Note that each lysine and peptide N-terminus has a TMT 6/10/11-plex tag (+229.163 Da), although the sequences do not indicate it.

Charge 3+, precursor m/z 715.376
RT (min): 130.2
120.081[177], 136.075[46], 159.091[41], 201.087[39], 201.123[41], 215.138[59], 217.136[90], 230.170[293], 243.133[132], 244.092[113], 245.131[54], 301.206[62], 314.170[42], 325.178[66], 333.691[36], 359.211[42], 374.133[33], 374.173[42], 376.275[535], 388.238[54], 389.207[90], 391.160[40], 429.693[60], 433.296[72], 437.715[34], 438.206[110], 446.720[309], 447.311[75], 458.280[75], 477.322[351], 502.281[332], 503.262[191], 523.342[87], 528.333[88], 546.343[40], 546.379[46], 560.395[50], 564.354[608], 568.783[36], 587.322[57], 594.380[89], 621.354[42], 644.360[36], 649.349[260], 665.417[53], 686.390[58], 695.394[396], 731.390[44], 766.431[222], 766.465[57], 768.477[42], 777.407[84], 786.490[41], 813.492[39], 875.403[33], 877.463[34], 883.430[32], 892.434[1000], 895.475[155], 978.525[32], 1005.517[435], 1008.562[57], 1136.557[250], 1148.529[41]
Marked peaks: 376.275 -> y1 +K; 477.322 -> y2 +T; 564.354 -> y3 +S; 695.394 -> y4 +M; 766.431 -> y5 +A; 895.475 -> y6 +E; 1008.562 -> y7 +L; 301.206 -> b1 +A; 388.238 -> b2 +S; 502.281 -> b3 +N; 649.349 -> b4 +F; 777.407 -> b5 +Q; 892.434 -> b6 +D; 1005.517 -> b7 +L; 1136.557 -> b8 +M; 546.343 -> y3-H2O; 877.463 -> y6-H2O; 875.403 -> b6-NH3; 621.354 -> a4; 201.087 -> EA internal; 215.138 -> LE-CO internal; 217.136 -> LM-CO internal; 243.133 -> LE internal; 244.092 -> QD internal; 245.131 -> LM internal; 314.170 -> LEA internal; 374.173 -> MLE internal; 391.160 -> FQD internal; 120.081 -> imm(F); 230.170 -> whole tag
Best hit: ASNFQDLMLEAMSTK
ID confidence: 0.99
Mods: only the fixed ones
Elemental formula: C87[13C]8H156N20[15N]2O29S2
Monoisotopic mass: 2143.1059 Da
Bond coverage: 14 of 14

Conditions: The sample comes from Drosophila melanogaster. enzyme=trypsin. Spectra were recorded on Orbitrap Fusion using HCD fragmentation.